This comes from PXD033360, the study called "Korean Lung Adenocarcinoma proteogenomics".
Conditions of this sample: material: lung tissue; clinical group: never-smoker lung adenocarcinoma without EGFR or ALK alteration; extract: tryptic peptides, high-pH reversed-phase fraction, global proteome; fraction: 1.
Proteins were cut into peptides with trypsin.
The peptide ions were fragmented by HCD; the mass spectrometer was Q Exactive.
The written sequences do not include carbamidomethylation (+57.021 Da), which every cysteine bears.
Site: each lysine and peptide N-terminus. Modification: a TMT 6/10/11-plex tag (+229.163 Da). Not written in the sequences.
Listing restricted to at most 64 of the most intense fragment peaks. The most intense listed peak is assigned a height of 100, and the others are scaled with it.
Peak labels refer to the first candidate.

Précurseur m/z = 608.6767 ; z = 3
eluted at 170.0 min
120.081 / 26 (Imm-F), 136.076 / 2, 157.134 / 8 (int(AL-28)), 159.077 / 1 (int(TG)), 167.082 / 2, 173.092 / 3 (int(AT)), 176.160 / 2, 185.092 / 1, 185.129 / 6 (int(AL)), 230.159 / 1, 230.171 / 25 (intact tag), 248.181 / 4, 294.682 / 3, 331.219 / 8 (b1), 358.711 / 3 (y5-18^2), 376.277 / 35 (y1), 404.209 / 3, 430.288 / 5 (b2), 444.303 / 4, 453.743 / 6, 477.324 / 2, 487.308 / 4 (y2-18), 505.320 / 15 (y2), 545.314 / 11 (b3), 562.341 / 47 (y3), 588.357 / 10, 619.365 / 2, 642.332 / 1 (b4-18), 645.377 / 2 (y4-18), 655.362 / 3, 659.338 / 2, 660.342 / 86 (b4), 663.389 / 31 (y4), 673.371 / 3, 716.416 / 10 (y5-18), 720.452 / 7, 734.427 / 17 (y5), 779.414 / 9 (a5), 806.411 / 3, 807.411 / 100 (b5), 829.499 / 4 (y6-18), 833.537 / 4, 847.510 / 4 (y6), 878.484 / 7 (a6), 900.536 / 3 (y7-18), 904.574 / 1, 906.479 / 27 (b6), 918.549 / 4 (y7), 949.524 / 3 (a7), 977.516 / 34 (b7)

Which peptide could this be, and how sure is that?
TVDN[Deamidated]FVALATGEK
Assignment confidence: very strong

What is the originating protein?
Peptidyl-prolyl cis-trans isomerase B (PPIB, P23284), residues 72 to 84.

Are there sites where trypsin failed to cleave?
None present.

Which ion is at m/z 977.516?
The signal at m/z 977.516 corresponds to b7, namely the first 7 residues (TVDNFVA), charge 1+.